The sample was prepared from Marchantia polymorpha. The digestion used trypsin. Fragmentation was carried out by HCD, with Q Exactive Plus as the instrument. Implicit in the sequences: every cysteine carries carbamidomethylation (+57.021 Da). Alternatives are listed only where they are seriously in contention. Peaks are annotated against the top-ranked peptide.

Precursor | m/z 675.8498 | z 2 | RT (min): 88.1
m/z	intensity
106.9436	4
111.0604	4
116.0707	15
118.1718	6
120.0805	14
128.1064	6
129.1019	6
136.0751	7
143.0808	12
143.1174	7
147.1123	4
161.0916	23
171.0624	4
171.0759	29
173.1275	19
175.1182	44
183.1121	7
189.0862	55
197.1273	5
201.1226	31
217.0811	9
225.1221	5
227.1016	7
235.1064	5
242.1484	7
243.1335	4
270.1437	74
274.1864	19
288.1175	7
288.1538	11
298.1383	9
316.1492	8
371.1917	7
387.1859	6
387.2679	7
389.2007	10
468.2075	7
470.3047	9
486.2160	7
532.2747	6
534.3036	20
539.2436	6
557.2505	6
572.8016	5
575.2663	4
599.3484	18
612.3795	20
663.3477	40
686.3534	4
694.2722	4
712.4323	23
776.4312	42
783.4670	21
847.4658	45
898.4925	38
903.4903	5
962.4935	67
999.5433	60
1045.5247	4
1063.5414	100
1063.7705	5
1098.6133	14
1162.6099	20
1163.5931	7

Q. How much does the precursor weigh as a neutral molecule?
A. In daltons, 1349.685, from (m/z − 1.00728) × 2.

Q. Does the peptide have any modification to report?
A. Yes, the peptide has oxidation on M9.

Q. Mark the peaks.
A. a(2) at 161.0916, b(2)-H2O at 171.0759, internal TV-CO at 173.1275, y(1) at 175.1182, internal TV-H2O at 183.1121, b(2) at 189.0862, internal TV at 201.1226, internal TD at 217.0811, internal LE-H2O at 225.1221, internal LE at 243.1335, b(3)-H2O at 270.1437, y(2) at 274.1864, internal TDA at 288.1175, b(3) at 288.1538, internal VTD-H2O at 298.1383, internal VTD at 316.1492, b(4)-H2O at 371.1917, internal VTDA at 387.1859, y(3) at 387.2679, b(4) at 389.2007, y(4)-CH4SO at 470.3047, b(5)-H2O at 486.2160, y(9)^2+ at 532.2747, y(4) at 534.3036, b(6)-H2O at 557.2505, y(10)-H2O^2+ at 572.8016, b(6) at 575.2663, y(5)-CH4SO at 599.3484, y(5) at 663.3477, y(6)-CH4SO at 712.4323, y(6) at 776.4312, y(7)-CH4SO at 783.4670, y(7) at 847.4658, y(8)-CH4SO at 898.4925, y(8) at 962.4935, y(9)-CH4SO at 999.5433, y(9)-H2O at 1045.5247, y(9) at 1063.5414, y(10)-CH4SO at 1098.6133, y(10) at 1162.6099

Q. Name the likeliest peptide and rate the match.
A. STVTDALEM[Oxidation]LVR
Conf.: very high
Other possibilities: none

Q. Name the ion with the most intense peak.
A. m/z 1063.5414, ion y(9), the last 9 residues (TDALEMLVR), charge 1+.